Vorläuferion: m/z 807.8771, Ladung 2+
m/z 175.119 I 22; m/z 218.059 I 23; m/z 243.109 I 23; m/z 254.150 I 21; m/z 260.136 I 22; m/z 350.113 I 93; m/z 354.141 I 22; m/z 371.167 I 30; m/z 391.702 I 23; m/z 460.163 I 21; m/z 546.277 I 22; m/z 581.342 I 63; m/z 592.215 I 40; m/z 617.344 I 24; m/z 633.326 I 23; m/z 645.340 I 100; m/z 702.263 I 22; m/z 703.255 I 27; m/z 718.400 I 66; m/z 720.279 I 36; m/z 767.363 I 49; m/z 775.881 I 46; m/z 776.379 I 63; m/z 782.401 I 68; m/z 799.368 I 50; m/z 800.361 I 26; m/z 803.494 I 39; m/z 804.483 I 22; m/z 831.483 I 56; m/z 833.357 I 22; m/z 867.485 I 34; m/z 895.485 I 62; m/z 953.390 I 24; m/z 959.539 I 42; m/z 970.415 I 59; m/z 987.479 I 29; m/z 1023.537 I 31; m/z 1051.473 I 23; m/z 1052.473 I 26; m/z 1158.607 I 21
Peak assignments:
350.11	y3 +C[+57.0215]GN
592.22	y6 +GGQ
720.28	y7 +Q
546.28	b4
895.49	b7 +LHV
1023.54	b8 +Q
633.33	b11^2 +GGQ
460.16	y4-H2O
703.26	y7-NH3
831.48	b7-CH4SO
959.54	b8-CH4SO
867.49	a7
775.88	precursor-CH4SO^2
799.37	precursor-NH3^2
243.11	QGG internal
371.17	QGGQ internal
776.38	precursor-CH4SO^2 M+1
Call: M[+15.9949]REILHVQGGQC[+57.0215]GN, tentative, 55%

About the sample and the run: Peptides were produced with trypsin as the protease. Spectra were acquired on Q Exactive.